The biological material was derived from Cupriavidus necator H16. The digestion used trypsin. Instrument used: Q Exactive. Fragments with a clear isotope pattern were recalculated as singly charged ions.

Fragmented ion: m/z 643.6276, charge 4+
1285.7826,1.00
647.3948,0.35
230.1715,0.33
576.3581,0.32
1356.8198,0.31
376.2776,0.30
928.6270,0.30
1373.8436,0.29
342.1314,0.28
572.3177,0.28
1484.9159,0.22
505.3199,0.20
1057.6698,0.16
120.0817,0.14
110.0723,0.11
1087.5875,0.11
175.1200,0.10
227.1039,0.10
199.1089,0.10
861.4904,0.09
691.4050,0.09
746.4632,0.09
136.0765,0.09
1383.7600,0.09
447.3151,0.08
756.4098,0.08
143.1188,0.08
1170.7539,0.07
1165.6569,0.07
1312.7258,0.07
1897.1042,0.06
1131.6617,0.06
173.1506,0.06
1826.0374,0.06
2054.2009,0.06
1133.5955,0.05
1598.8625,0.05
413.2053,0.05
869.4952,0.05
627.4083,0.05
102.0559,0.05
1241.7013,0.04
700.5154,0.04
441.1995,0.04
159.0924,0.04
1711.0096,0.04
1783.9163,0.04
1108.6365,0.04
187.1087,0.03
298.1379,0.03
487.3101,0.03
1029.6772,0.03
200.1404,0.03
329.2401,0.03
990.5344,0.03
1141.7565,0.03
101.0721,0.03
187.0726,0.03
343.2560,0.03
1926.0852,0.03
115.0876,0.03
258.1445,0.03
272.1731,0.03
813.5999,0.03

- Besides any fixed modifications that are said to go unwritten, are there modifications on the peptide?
  Yes. Modification list: a TMT 6/10/11-plex tag on K2, a TMT 6/10/11-plex tag on K9 and a TMT 6/10/11-plex tag on K17.

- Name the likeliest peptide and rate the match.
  {"IK(+229.16)LDELDAK(+229.16)PEDVAAEK(+229.16)": 0.99}

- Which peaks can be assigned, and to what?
  immonium E at 102.0559 | cleaved tag at 230.1715 | internal PED at 342.1314 | y1+ at 376.2776 | internal PEDV at 441.1995 | y2-H2O+ at 487.3101 | y2+ at 505.3199 | y3+ at 576.3581 | y4+ at 647.3948 | y5+ at 746.4632 | y6+ at 861.4904 | y7+ at 990.5344 | y8+ at 1087.5875 | b9+ at 1484.9159 | b11+ at 1711.0096 | b12+ at 1826.0374